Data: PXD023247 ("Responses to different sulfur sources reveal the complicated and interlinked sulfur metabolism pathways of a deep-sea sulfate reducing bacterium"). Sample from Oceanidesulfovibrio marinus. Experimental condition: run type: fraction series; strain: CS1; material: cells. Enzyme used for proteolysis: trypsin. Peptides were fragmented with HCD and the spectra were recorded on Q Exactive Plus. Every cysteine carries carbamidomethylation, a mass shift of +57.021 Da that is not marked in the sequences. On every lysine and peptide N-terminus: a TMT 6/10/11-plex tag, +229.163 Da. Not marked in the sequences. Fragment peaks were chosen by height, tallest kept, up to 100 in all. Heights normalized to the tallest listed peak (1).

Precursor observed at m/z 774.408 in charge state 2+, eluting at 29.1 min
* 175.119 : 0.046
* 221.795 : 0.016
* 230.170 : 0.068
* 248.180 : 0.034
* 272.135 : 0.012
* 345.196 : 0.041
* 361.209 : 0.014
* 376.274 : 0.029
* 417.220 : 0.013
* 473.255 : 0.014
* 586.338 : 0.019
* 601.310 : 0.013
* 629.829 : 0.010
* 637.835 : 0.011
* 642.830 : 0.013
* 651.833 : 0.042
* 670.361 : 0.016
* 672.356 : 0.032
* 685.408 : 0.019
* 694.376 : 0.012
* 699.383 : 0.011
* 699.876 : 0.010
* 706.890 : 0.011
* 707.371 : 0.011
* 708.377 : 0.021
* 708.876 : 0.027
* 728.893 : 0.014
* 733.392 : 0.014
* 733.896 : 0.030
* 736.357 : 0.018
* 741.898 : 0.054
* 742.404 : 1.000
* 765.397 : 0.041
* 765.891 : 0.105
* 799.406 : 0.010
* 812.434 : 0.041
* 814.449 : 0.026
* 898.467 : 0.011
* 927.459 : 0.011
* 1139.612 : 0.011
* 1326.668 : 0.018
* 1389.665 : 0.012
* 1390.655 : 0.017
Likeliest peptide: DQLVELGM[+15.9949]GANR
Posterior probability: 0.99
Chemical formula: C61[13C]4H111N18[15N]O22S; Bond coverage: 7 of 11; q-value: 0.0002; Protein: Glycosyltransferase family 4 protein (E8L03_20220, A0ABX6NN27); Observed mass: 1546.801 Da; Residues the ladder does not order: L6-M8, G9-N11
Ion assignments: 175.119 is y1; 417.220 is y4; 345.196 is b1; 473.255 is b2; 586.338 is b3; 685.408 is b4; 814.449 is b5; 272.135 is y2-NH3; 670.361 is y7-CH4SO; 799.406 is y8-CH4SO; 898.467 is y9-CH4SO; 1139.612 is y11-CH4SO; 742.404 is parent-CH4SO^2+; 765.397 is parent-H2O^2+; 765.891 is parent-NH3^2+; 230.170 is whole tag